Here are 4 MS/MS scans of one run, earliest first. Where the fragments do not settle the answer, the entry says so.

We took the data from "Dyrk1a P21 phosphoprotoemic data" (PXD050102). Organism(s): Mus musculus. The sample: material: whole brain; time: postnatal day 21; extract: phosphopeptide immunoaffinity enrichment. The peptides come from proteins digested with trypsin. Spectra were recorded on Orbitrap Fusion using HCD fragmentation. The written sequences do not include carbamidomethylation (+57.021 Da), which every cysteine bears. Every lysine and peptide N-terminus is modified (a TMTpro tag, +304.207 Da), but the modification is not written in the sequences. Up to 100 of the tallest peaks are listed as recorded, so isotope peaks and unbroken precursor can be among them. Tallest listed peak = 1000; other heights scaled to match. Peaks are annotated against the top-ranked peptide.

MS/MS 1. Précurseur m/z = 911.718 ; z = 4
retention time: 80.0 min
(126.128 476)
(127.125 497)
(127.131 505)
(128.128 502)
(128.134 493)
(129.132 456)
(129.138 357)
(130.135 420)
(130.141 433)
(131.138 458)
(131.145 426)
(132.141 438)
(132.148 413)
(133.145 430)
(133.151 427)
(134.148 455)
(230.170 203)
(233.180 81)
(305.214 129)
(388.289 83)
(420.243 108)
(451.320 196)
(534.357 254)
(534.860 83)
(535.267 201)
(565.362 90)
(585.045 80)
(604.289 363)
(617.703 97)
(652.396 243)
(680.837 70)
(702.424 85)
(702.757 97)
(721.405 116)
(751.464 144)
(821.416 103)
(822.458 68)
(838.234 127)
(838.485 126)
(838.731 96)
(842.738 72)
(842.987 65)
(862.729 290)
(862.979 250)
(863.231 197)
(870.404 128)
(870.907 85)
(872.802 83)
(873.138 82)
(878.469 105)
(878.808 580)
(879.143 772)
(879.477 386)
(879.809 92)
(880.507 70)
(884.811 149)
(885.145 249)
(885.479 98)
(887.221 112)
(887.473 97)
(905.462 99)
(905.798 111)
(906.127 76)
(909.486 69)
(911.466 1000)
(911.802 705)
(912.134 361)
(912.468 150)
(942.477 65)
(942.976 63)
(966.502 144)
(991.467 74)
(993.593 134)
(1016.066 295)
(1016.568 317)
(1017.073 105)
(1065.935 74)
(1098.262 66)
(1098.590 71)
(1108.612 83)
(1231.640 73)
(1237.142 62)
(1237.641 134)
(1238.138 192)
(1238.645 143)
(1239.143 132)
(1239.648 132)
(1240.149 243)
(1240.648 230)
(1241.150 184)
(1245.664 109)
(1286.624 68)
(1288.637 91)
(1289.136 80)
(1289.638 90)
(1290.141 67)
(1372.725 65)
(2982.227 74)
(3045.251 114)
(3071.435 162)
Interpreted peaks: 451.320 (y1 +K); 534.357 (y4++ +PSK); 617.703 (y8+++); 721.405 (b4); 822.458 (b5 +T); 909.486 (b6 +S); 966.502 (b7 +G); 1245.664 (b10-H3PO4); 887.221 (precursor-H3PO4++++); 305.214 (intact tag); 126.128 (reporter); 127.125 (reporter); 127.131 (reporter); 128.128 (reporter); 128.134 (reporter); 129.132 (reporter); 129.138 (reporter); 130.135 (reporter); 130.141 (reporter); 131.138 (reporter); 131.145 (reporter); 132.141 (reporter); 132.148 (reporter); 133.145 (reporter); 133.151 (reporter); 134.148 (reporter); 534.860 (y4++ 13C); 887.473 (precursor-H3PO4++++ 13C)
Interpretation: TESVTSGPLS[Phospho]PEGS[Phospho]PSKS[Phospho]PSKK
Estimated probability: 0.70
Other candidates: TESVTSGPLS[Phospho]PEGSPS[Phospho]KS[Phospho]PSKK, 0.15; TESVTSGPLSPEGS[Phospho]PS[Phospho]KS[Phospho]PSKK, 0.05; TESVTSGPLS[Phospho]PEGS[Phospho]PS[Phospho]KSPSKK, 0.05
Source protein: Beta-adducin (Add2, Q9QYB8)
Protein positions: 683-704

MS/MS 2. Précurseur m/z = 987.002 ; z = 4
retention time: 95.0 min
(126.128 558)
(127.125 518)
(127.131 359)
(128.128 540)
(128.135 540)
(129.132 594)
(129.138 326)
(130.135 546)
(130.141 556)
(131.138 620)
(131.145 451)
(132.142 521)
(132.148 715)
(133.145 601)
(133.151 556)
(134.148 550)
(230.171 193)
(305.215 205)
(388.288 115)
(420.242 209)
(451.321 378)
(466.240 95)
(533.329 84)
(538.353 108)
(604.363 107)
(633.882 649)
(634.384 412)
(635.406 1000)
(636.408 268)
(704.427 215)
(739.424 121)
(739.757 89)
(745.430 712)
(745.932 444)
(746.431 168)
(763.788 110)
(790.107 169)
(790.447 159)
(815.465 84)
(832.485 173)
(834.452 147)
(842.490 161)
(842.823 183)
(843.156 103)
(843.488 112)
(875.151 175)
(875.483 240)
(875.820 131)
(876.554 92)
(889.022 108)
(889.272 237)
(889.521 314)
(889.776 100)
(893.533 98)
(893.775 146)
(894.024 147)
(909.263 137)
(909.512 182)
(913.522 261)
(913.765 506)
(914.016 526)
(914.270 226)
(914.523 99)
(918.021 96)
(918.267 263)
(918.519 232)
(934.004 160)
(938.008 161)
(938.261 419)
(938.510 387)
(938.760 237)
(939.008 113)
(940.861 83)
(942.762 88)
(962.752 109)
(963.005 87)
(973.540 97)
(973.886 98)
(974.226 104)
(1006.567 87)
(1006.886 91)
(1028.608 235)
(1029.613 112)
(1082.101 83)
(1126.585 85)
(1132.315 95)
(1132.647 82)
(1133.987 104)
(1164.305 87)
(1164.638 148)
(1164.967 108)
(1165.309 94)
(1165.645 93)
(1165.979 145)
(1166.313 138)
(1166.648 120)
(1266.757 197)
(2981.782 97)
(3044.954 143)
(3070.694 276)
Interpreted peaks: 451.321 (y1 +K); 538.353 (y2 +S); 635.406 (y3 +P); 1126.585 (y7); 420.242 (b1 +D); 533.329 (b2 +I); 604.363 (b3 +A); 834.452 (b5 +TE); 1266.757 (b6 +K); 633.882 (b6++); 739.424 (b12+++); 704.427 (y4-H3PO4); 832.485 (y5-H3PO4); 1028.608 (y7-H3PO4); 745.430 (b9-H3PO4++); 305.215 (intact tag); 126.128 (reporter); 127.125 (reporter); 127.131 (reporter); 128.128 (reporter); 128.135 (reporter); 129.132 (reporter); 129.138 (reporter); 130.135 (reporter); 130.141 (reporter); 131.138 (reporter); 131.145 (reporter); 132.142 (reporter); 132.148 (reporter); 133.145 (reporter); 133.151 (reporter); 134.148 (reporter); 634.384 (b6++ 13C); 636.408 (y3 13C); 739.757 (b12+++ 13C); 745.932 (b9-H3PO4++ 13C); 746.431 (b9-H3PO4++ 13C2); 1029.613 (y7-H3PO4 13C)
Interpretation: DIATEKPGS[Phospho]PVKST[Phospho]PAS[Phospho]PVQS[Phospho]PSK
Estimated probability: 0.60
Other candidates: DIATEKPGS[Phospho]PVKS[Phospho]TPAS[Phospho]PVQS[Phospho]PSK, 0.35
Source protein: Beta-adducin (Add2, Q9QYB8)
Protein positions: 586-609

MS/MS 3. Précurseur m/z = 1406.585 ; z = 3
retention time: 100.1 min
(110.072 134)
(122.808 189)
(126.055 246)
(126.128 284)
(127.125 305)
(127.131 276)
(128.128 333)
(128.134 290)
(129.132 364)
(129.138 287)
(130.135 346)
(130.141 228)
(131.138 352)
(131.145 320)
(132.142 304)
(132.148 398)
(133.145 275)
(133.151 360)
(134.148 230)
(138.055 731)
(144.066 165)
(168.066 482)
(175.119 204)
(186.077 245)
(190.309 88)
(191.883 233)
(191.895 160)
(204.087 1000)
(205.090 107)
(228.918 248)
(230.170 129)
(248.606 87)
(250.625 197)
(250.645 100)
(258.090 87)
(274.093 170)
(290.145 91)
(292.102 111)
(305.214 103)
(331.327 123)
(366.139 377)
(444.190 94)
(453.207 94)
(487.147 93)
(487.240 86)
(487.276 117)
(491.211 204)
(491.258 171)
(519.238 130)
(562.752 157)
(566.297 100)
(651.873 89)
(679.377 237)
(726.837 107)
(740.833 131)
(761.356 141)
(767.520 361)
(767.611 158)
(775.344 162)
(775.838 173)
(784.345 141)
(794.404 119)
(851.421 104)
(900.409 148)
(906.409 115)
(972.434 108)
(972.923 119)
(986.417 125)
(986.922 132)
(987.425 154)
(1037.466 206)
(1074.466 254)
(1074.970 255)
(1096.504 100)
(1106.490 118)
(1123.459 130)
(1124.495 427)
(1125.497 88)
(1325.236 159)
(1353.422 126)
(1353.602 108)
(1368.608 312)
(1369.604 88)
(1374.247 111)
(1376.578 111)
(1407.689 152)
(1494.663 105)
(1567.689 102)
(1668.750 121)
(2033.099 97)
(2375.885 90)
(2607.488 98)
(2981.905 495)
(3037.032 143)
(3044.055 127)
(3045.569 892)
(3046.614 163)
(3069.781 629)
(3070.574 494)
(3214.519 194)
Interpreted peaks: 175.119 (y1 +R); 290.145 (y2 +D); 453.207 (y3 +Y); 566.297 (y4 +L); 679.377 (y5 +L); 794.404 (y6 +D); 1368.608 (y11); 1123.459 (y19++); 900.409 (b6); 1037.466 (b7 +H); 519.238 (b7++); 1124.495 (b8 +S); 562.752 (b8++); 740.833 (b11++ +PCV); 1567.689 (b12 +S); 784.345 (b12++); 906.409 (b14++ +PF); 986.417 (b15++ +C); 1494.663 (y13-H3PO4); 1106.490 (b8-H2O); 775.344 (b12-H2O++); 1074.466 (b17-H2O++); 1096.504 (a8); 444.190 (internal SPCV); 110.072 (Imm-H); 305.214 (intact tag); 126.128 (reporter); 127.125 (reporter); 127.131 (reporter); 128.128 (reporter); 128.134 (reporter); 129.132 (reporter); 129.138 (reporter); 130.135 (reporter); 130.141 (reporter); 131.138 (reporter); 131.145 (reporter); 132.142 (reporter); 132.148 (reporter); 133.145 (reporter); 133.151 (reporter); 134.148 (reporter); 986.922 (b15++ 13C); 987.425 (b15++ 13C2); 1074.970 (b17-H2O++ 13C); 1125.497 (b8 13C); 1369.604 (y11 13C)
Interpretation: SSSCSSHSPCVSPFCPPESQDGS[Phospho]PCSTEDLLYDR selected as M+1
Estimated probability: 0.85
Mods: phosphorylation on S23
Theoretical neutral mass: 4215.7128 Da
Bonds covered: 14 of 33
Source protein: Glucocorticoid-induced transcript 1 protein (Glcci1, Q8K3I9)
Protein positions: 347-380
Order taken from the database: S1-S6, P9-V11, P13-F14, P16-S23, P24-E28

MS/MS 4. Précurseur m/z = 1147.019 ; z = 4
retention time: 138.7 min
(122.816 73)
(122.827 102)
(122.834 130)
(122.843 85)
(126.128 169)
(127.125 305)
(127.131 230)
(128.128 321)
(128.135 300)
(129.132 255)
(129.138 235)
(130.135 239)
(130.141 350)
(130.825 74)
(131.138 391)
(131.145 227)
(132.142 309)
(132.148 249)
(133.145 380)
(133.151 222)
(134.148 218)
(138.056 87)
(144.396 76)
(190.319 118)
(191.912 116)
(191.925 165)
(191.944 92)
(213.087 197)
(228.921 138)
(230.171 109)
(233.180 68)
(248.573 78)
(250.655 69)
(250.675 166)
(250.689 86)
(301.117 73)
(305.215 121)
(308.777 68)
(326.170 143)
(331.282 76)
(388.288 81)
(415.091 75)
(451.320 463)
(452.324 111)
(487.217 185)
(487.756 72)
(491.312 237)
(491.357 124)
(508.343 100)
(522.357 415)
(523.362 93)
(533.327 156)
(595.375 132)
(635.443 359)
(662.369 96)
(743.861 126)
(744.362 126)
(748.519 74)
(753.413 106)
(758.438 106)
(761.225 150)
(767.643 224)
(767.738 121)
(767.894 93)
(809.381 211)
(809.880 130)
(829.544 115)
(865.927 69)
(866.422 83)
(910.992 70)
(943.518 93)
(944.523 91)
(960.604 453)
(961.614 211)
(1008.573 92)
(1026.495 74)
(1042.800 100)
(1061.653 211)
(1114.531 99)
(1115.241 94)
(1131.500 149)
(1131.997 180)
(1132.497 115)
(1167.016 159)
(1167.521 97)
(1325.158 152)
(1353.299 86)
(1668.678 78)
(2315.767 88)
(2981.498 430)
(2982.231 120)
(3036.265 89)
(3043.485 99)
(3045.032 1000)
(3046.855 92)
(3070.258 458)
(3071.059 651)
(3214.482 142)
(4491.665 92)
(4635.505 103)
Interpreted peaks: 451.320 (y1 +K); 522.357 (y2 +A); 635.443 (y3 +L); 748.519 (y4 +I); 960.604 (y6 +PD); 1061.653 (y7 +T); 533.327 (b2 +ID); 662.369 (b3 +E); 305.215 (intact tag); 126.128 (reporter); 127.125 (reporter); 127.131 (reporter); 128.128 (reporter); 128.135 (reporter); 129.132 (reporter); 129.138 (reporter); 130.135 (reporter); 130.141 (reporter); 131.138 (reporter); 131.145 (reporter); 132.142 (reporter); 132.148 (reporter); 133.145 (reporter); 133.151 (reporter); 134.148 (reporter); 452.324 (y1 13C); 523.362 (y2 13C); 961.614 (y6 13C)
Interpretation: IDEPNT[Phospho]PYHNMIGDDEDAYSDSEGNEVMTPDILAK selected as M+1
Estimated probability: 0.25
Other candidates: IDEPNTPY[Phospho]HNMIGDDEDAYSDSEGNEVMTPDILAK selected as M+1, 0.10; IDEPNTPYHNMIGDDEDAY[Phospho]SDSEGNEVMTPDILAK selected as M+1, 0.05; IDEPNTPY[Phospho]HN[Deamidated]MIGDDEDAYSDSEGNEVMTPDILAK, 0.05